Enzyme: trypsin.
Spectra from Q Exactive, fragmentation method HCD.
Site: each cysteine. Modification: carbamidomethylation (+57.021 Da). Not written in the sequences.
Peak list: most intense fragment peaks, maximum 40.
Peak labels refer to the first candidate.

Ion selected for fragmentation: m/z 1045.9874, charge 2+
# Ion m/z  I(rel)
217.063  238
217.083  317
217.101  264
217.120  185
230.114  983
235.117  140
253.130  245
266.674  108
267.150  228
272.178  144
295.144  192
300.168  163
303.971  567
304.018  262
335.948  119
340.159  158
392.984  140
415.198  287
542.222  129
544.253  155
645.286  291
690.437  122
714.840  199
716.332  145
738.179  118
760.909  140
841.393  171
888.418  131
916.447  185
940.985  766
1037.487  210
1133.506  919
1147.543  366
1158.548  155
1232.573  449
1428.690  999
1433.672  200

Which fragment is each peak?
253.130 -> y2; 340.159 -> y3; 544.253 -> y5; 716.332 -> y7; 916.447 -> y9; 1133.506 -> y11; 1232.573 -> y12; 1428.690 -> y14; 714.840 -> y14^2; 300.168 -> b2; 415.198 -> b3; 235.117 -> y2-18; 841.393 -> b7-18; 272.178 -> a2; 1037.487 -> parent-17^2; 230.114 -> internal-ATG

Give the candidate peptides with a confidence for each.
IWDM(ox)TPVVGCSLATGFSPH 99%

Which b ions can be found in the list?
b2 and b3.